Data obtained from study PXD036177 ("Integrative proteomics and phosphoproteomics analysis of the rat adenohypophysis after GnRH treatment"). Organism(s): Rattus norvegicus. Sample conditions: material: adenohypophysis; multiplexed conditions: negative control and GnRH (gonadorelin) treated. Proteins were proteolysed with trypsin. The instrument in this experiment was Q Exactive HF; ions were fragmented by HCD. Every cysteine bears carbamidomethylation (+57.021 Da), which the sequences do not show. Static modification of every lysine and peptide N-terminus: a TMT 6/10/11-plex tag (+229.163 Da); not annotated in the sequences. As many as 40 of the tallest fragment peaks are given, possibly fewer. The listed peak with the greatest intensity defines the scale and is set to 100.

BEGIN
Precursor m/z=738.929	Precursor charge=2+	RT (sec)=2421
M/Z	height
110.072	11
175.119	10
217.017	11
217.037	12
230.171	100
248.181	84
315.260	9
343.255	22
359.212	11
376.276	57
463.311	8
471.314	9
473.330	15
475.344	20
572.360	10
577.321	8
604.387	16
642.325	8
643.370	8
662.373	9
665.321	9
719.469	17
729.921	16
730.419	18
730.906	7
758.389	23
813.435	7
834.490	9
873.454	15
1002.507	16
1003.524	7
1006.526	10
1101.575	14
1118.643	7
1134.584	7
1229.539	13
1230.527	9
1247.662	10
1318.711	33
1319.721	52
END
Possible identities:
#1 EGVQDMLVK (highly likely, 85%)
#2 LQTWDEVK (less likely, 10%)
More than one peptide fits the precursor and some of the fragments.
Mods: only the fixed ones | Chemical formula: C59[13C]8H115N13[15N]2O19S | Calculated monoisotopic mass: 1475.8423 Da | Share of listed intensity explained: 42% | Bond coverage: 5 of 8 | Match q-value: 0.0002 | From protein: Small G protein signaling modulator 3 (Sgsm3, Q6P6R7) | Protein's organism: Rattus norvegicus | Measured neutral mass: 1475.843 Da | Order not fixed by the main ion series: G2-Q4, M6-L7
Fragment annotation (top candidate): 230.171 is cleaved tag | 359.212 is b1 | 376.276 is y1 | 475.344 is y2 | 719.469 is y4 | 729.921 is p-H2O++ | 730.419 is p-NH3++ | 758.389 is b5 | 834.490 is y5 | 1002.507 is b7 | 1101.575 is b8 | 1118.643 is y8